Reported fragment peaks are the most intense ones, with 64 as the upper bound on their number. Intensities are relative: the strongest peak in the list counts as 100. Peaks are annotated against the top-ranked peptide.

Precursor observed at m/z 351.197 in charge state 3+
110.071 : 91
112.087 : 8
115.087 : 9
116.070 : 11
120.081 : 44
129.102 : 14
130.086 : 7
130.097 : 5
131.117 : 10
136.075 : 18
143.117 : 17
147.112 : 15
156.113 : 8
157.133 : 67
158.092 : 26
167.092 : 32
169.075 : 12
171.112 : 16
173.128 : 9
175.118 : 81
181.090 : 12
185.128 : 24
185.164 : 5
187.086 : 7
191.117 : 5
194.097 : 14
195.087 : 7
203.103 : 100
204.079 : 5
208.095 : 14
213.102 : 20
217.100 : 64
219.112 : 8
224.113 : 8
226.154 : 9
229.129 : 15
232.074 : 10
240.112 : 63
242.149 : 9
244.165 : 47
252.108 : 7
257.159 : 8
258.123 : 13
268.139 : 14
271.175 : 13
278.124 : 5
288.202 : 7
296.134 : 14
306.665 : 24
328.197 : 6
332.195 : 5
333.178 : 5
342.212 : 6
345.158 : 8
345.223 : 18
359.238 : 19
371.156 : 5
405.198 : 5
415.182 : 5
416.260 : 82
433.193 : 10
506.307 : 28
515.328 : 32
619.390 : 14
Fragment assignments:
y1+: 175.118
y2+: 288.202
y3+: 359.238
y4+: 506.307
y5+: 619.390
b2+: 296.134
b3+: 433.193
b3++: 217.100
y1-NH3+: 158.092
y2-NH3+: 271.175
y3-NH3+: 342.212
b2-H2O+: 278.124
b3-H2O+: 415.182
b3-H2O++: 208.095
a1+: 167.092
a2+: 268.139
a3+: 405.198
int LFA: 332.195
imm(H): 110.071
imm(R-NH3): 112.087
imm(F): 120.081
Assignment: H(cam)THLFALR
Reliability: weak, 60%
Also possible: (cam)-HTHLFALR [very weak, 30%]
Too few site-determining ions to place the modification firmly.

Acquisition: The sample analysed here came from Rattus norvegicus. The sample: method: nanoLC-MS/MS, data-dependent acquisition, label-free. Protease used: trypsin.